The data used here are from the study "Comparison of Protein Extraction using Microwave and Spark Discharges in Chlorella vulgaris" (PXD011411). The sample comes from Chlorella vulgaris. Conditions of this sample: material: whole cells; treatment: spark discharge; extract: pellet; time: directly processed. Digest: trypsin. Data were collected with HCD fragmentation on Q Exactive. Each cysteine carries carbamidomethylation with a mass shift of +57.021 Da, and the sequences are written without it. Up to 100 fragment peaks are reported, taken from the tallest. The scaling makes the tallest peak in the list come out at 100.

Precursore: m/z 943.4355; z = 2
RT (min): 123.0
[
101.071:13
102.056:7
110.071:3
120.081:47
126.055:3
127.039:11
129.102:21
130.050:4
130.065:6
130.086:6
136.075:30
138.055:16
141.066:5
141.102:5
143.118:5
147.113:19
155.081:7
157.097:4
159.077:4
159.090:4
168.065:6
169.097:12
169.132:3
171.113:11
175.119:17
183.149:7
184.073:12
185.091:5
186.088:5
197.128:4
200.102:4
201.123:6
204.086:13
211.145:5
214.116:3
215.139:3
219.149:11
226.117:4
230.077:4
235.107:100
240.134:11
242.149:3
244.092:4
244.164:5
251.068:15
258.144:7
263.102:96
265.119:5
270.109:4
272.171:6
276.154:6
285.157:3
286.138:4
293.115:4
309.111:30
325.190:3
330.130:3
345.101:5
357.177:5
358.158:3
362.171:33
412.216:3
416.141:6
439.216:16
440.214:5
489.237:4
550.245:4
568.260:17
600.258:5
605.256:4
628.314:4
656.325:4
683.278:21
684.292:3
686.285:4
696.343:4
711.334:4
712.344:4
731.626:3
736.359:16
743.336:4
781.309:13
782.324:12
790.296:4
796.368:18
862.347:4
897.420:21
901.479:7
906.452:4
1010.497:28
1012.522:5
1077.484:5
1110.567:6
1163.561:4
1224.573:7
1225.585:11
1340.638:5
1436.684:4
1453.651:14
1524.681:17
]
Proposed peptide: DFVANDDVLTLDEYEK (confidence 99%)
Mods: none
Molecular formula: C83H124N18O32
Mass error: -3.4 ppm
Matched intensity: 56%
Bond coverage: 11 of 15
Source protein: Hyaluronan/mRNA-binding protein domain-containing protein (D9Q98_008941, A0A9D4YTN6)
Order not shown by the fragments: D1-F2, N5-V8
Explained peaks: y1 +K at 147.113, y2 +E at 276.154, y3 +Y at 439.216, y4 +E at 568.260, y5 +D at 683.278, y6 +L at 796.368, y7 +T at 897.420, y8 +L at 1010.497, y12 at 1453.651, y13 +A at 1524.681, b2 +DF at 263.102, b3 +V at 362.171, y1-H2O at 129.102, y1-NH3 at 130.086, y2-H2O at 258.144, y4-H2O at 550.245, a2 at 235.107, int. VA-CO at 143.118, int. VA at 171.113, int. AN at 186.088, int. LT-H2O at 197.128, int. LT at 215.139, int. ND at 230.077, int. DDV at 330.130, int. NDD at 345.101, int. LDE at 358.158, int. ANDD at 416.141, immonium E at 102.056, immonium F at 120.081, immonium Y at 136.075